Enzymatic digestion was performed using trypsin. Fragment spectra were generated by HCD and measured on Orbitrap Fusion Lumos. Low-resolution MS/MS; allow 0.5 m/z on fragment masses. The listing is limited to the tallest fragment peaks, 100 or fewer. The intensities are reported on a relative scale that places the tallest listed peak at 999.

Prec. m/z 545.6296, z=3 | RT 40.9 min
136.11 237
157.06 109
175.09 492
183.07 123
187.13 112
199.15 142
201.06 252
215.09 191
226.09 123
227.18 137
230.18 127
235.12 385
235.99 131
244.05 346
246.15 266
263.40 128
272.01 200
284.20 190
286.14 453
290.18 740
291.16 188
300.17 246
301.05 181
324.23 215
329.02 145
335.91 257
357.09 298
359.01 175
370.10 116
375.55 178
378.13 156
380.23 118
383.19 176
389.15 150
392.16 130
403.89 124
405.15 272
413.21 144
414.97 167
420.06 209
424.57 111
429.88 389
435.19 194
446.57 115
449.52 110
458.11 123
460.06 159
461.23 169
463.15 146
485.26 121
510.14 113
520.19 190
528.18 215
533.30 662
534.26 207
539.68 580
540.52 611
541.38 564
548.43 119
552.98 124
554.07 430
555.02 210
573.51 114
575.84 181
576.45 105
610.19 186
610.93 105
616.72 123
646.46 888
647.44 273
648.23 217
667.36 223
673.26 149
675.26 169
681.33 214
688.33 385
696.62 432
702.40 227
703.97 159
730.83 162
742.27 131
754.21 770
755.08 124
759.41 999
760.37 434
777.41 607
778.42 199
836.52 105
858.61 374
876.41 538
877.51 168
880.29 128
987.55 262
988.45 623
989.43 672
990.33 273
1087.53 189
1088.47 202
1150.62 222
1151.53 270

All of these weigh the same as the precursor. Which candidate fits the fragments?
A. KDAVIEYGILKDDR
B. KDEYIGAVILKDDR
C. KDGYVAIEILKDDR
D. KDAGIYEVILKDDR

Answer: D

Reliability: 99%
Peak labels: 136.11 imm. Y | 157.06 y1-H2O | 175.09 y1 | 226.09 b2-H2O | 244.05 b2 | 290.18 y2 | 380.23 y6++ or b7-H2O++ | 389.15 b7++ | 405.15 y3 | 429.88 y7++ | 485.26 b5 | 533.30 y4 | 534.26 y4 13C | 539.68 precursor-H2O+++ | 575.84 y9++ | 646.46 y5 | 647.44 y5 13C | 696.62 y12++ | 730.83 b13++ | 754.21 y13++ | 759.41 y6 | 760.37 y6 13C | 777.41 b7 | 778.42 b7 13C | 858.61 y7 | 876.41 b8 | 877.51 b8 13C | 987.55 y8 | 989.43 b9 | 990.33 b9 13C | 1150.62 y9